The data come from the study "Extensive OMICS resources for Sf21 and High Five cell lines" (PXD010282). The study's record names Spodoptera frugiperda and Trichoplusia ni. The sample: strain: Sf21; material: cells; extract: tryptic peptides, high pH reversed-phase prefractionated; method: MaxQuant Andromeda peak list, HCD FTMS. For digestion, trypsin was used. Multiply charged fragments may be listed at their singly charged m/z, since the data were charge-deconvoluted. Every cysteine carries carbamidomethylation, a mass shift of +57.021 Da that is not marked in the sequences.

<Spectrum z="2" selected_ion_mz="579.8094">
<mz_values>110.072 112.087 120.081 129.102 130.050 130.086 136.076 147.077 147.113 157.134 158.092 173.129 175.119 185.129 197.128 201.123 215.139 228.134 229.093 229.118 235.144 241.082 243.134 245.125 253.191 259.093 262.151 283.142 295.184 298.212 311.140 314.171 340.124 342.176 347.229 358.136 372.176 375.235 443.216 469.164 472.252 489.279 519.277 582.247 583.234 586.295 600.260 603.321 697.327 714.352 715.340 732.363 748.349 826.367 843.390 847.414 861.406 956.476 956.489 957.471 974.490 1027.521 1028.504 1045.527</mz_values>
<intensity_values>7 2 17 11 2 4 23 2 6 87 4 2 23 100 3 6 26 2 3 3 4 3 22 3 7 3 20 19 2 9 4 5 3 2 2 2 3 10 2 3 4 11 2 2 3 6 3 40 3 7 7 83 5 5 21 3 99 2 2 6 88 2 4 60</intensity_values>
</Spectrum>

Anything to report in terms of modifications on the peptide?
No modification to report.

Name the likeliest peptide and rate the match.
IALEENNLSR (secure)

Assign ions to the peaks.
185.129 → b2
861.406 → y7
974.490 → y8
157.134 → a2
732.363 → y6
1045.527 → y9
603.321 → y5
215.139 → internal LE-28
175.119 → y1
243.134 → internal LE
843.390 → y7-18
262.151 → y2
489.279 → y4
375.235 → y3
298.212 → b3
715.340 → y6-17
714.352 → y6-18
201.123 → internal LS
586.295 → y5-17
957.471 → y8-17
314.171 → internal ALE
1028.504 → y9-17
158.092 → y1-17
472.252 → y4-17
259.093 → internal EE
372.176 → internal LEE
229.093 → internal NN
241.082 → internal EE-18
340.124 → internal ENN-18
245.125 → y2-17
443.216 → internal ALEE
112.087 → Imm-R-17
358.136 → internal ENN
228.134 → internal NL
1027.521 → y9-18
173.129 → internal LS-28
342.176 → internal NNL
956.476 → y8-18

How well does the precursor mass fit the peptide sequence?
The calculated m/z comes out at 579.8093, for an error of +0.2 ppm.

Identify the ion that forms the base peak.
Ion: b2. m/z: 185.129. Corresponds to the first 2 residues (IA), charge 1+.